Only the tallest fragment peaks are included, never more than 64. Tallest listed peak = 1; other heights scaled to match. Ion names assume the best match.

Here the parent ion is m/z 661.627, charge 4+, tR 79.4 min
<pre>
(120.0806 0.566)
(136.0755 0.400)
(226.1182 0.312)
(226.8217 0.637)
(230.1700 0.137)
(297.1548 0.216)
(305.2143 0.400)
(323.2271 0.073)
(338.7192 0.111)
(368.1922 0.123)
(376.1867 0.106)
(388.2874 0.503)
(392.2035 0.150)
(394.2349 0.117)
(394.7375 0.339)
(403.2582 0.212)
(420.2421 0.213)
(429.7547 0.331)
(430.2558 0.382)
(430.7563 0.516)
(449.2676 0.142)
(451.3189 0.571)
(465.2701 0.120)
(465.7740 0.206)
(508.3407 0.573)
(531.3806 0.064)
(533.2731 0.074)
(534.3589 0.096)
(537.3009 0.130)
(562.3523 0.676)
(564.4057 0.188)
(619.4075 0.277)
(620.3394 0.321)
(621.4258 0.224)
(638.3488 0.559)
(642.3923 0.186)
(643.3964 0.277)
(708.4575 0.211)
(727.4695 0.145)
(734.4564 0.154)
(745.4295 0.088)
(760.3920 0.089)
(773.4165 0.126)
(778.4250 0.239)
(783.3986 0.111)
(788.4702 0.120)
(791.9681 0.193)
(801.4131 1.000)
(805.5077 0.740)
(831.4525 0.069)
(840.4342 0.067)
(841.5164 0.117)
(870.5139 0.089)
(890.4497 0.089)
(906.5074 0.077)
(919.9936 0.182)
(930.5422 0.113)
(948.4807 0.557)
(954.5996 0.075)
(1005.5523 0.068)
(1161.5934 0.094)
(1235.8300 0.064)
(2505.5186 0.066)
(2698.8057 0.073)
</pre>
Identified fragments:
ion	m/z
y1	451.3189
y2	508.3407
y3	621.4258
y4	708.4575
y5	805.5077
y5++	403.2582
y6++	619.4075
y8++	734.4564
y9++	791.9681
b2	537.3009
b3	638.3488
b4	801.4131
b5	948.4807
b10++	919.9936
b3-H2O	620.3394
b4-H2O	783.3986
a4	773.4165
internal FLD	376.1867
internal EK[TMTpro]-CO	534.3589
internal EK[TMTpro]	562.3523
internal DTEK[TMTpro]	778.4250
F immonium	120.0806
Y immonium	136.0755
whole tag	305.2143
Likeliest peptide: [TMTpro]-MTTYFLDTEK[TMTpro]PSLGK[TMTpro] [99%]
Formula: C102[13C]21H198N20[15N]6O34S
Calculated mass: 2642.4811 Da
Neutral mass: 2642.479 Da

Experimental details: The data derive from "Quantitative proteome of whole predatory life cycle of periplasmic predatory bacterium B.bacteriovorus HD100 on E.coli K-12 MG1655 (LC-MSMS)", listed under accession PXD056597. The sample originates from Bdellovibrio bacteriovorus HD100. Experimental condition: strain: HD100 and K-12 MG1655; material: cell pellet; genotype: wild type; medium: Ca/HEPES buffer. The protease here was trypsin. Spectra from Orbitrap Fusion Lumos.